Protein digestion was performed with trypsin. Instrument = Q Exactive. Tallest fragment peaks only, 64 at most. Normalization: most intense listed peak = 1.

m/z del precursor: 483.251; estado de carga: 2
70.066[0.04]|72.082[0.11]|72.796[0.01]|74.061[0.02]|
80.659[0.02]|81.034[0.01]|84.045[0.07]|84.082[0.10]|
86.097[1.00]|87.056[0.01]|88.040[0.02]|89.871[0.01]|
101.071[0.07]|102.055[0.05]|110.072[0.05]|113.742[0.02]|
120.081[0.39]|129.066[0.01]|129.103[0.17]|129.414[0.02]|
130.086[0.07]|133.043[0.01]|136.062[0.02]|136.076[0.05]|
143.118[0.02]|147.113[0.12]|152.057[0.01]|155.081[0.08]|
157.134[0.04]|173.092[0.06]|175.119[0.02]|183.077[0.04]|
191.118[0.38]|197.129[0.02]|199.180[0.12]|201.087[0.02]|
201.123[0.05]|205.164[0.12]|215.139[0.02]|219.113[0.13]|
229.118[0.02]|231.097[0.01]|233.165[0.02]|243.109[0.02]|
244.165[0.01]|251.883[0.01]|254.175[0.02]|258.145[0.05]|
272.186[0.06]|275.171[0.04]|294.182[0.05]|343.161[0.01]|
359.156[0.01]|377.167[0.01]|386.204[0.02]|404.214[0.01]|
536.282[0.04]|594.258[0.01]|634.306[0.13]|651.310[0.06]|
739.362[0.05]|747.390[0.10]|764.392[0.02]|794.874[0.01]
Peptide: AFLTEEQK, 95%
Mods: none
Formula: C43H68N10O15
Matched intensity: 68%
Bond coverage: 5 of 7
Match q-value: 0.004
Order taken from the database: A1-F2, T4-E5
Peak annotations: T immonium (74.061) | E-H2O immonium (84.045) | K-NH3 immonium (84.082) | L/I immonium (86.097) | Q immonium (101.071) | E immonium (102.055) | F immonium (120.081) | y1-H2O (129.103) | y1-NH3 (130.086) | y1 (147.113) | a2 (191.118) | internal LT-H2O (197.129) | internal LT (215.139) | b2 (219.113) | internal TE (231.097) | y2-NH3 (258.145) | y2 (275.171) | y3-H2O (386.204) | y3 (404.214) | y5 (634.306) | y6 (747.390)